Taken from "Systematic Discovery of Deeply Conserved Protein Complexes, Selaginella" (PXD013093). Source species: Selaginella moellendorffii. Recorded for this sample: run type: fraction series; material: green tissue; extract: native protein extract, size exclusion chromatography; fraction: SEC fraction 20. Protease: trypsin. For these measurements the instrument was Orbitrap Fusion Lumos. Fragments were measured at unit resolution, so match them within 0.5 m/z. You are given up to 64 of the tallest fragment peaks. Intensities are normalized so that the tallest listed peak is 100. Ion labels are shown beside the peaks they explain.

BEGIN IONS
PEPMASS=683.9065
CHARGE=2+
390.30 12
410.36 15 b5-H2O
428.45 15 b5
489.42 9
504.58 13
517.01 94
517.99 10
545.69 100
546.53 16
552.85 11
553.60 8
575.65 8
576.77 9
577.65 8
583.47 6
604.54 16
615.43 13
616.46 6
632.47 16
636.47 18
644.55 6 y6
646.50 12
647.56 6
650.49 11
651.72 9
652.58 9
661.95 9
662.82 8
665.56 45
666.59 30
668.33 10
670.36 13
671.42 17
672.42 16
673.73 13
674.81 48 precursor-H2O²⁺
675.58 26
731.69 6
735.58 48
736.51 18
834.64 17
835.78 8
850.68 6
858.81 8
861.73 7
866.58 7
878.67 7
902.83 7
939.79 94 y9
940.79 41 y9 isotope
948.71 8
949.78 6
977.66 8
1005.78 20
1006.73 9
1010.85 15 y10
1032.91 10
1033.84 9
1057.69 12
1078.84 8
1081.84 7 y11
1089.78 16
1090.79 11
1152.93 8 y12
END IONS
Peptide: TLAAAPVVADAIVR, probability 90%
Precursor mass error: +0.3 ppm; Share of listed intensity explained: 22%; Cleavages seen: 5 of 13; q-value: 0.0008; Measured neutral mass: 1365.798 Da